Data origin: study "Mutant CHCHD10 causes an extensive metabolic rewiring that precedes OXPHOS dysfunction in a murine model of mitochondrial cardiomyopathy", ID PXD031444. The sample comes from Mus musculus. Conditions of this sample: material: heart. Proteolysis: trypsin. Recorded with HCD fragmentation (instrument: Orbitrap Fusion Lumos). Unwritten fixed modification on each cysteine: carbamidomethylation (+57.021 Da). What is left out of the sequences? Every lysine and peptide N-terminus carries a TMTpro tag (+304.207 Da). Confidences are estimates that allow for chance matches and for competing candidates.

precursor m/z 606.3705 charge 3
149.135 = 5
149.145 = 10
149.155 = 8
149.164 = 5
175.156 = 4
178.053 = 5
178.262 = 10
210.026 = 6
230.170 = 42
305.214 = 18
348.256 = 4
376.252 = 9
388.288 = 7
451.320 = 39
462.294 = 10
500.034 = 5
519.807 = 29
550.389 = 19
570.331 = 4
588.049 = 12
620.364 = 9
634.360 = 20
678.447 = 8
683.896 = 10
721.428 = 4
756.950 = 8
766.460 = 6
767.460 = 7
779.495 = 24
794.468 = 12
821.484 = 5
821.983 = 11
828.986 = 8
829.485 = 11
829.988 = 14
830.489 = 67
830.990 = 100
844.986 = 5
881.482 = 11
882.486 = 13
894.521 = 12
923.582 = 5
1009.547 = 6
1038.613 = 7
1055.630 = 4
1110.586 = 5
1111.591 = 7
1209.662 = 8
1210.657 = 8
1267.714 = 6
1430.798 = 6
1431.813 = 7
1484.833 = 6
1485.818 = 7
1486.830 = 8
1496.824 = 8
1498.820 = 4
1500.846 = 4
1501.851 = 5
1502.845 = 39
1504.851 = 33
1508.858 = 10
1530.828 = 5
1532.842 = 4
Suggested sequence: AKDDTQVK (99%)
Calculated monoisotopic mass: 1816.0876 Da; Mass error: +1.1 ppm; Cleavages seen: 7 of 7; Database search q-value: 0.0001; Protein match: UDP-glucose:glycoprotein glucosyltransferase 1 (Uggt1, Q6P5E4); Residues: 257-264; Taxon: Mus musculus; Measured neutral mass: 1816.090 Da; Residues whose order the peaks leave open: none
Fragment matches:
451.320	y1
519.807	b4^2+
779.495	y4
634.360	b6^2+
550.389	y2
305.214	cleaved tag
894.521	y5
462.294	b3^2+
683.896	b7^2+
376.252	b1
678.447	y3
1038.613	b4
1009.547	y6
1267.714	b6
923.582	b3
348.256	a1
570.331	b5^2+
721.428	y7^2+